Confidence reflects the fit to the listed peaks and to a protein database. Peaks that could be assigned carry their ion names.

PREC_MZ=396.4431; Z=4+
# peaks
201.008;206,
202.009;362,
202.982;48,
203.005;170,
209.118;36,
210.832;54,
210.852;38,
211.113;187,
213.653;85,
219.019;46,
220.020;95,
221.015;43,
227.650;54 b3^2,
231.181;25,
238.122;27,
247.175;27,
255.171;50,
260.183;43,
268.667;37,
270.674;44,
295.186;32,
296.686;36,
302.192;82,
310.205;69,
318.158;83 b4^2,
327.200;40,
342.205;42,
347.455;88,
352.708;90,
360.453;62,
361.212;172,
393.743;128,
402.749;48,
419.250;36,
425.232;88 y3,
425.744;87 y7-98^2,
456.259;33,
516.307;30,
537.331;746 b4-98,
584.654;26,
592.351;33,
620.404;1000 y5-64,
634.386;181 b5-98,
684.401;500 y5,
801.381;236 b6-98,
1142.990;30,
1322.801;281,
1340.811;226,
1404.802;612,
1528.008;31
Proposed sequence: R[Label:13C(6)]R[Label:13C(6)]ET[Phospho]PS[Phospho]PR[Label:13C(6)]PM[Oxidation]R[Label:13C(6)]
Conf.: 0.99
Alternative assignments: n/a
Chemical formula: C32[13C]24H101N23O23P2S | Theoretical neutral mass: 1581.7442 Da | Species: Homo sapiens | Residues the ladder does not order: R1-E3, P5-S6, P7-R8, P9-R11

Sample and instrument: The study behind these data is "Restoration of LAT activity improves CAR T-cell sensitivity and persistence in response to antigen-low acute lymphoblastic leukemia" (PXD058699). Source organism: Homo sapiens. Digestion protease: trypsin. Instrument of acquisition: Q Exactive HF-X. Note that fragments of known charge are reported as if singly charged.